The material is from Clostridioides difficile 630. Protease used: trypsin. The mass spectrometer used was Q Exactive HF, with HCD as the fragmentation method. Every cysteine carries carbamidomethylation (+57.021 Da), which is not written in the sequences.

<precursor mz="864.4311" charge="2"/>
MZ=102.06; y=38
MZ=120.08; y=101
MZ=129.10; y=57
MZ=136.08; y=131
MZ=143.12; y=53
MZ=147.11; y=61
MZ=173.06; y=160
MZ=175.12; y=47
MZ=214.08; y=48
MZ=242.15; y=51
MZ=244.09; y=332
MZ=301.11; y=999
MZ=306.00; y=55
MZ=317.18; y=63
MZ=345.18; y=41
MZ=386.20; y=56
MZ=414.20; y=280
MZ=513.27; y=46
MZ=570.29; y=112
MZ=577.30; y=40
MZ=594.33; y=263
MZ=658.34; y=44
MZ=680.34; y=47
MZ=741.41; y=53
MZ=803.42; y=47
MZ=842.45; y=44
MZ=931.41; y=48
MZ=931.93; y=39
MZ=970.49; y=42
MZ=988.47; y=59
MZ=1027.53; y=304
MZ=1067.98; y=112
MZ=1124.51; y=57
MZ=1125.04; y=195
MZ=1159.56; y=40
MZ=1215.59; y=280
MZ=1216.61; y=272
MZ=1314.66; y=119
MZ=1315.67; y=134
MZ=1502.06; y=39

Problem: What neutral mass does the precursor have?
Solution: Mass (neutral) 1726.848 Da, computed as (m/z − 1.00728) × 2.

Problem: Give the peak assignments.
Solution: 147.11 -> y(1) +K | 594.33 -> y(5) | 741.41 -> y(6) +F | 842.45 -> y(7) +T | 1027.53 -> y(10) +GGA | 1215.59 -> y(12) +GM | 1314.66 -> y(13) +V | 173.06 -> b(1) +[Carbamyl]-E | 244.09 -> b(2) +A | 301.11 -> b(3) +G | 414.20 -> b(4) +I | 513.27 -> b(5) +V | 570.29 -> b(6) +G | 129.10 -> y(1)-H2O | 577.30 -> y(5)-NH3 | 386.20 -> a(4) | 242.15 -> int. AGI | 102.06 -> imm. E | 120.08 -> imm. F | 1315.67 -> y(13) iso1

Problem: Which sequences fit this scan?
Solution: [Carbamyl]-EAGIVGMGGATFPNHVK [0.90]

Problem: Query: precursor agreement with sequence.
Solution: m/z (calc) = 864.4303; error = +0.9 ppm.

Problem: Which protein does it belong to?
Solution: Ion-translocating oxidoreductase complex subunit C (rnfC, Q18AZ5), residues 130 to 146.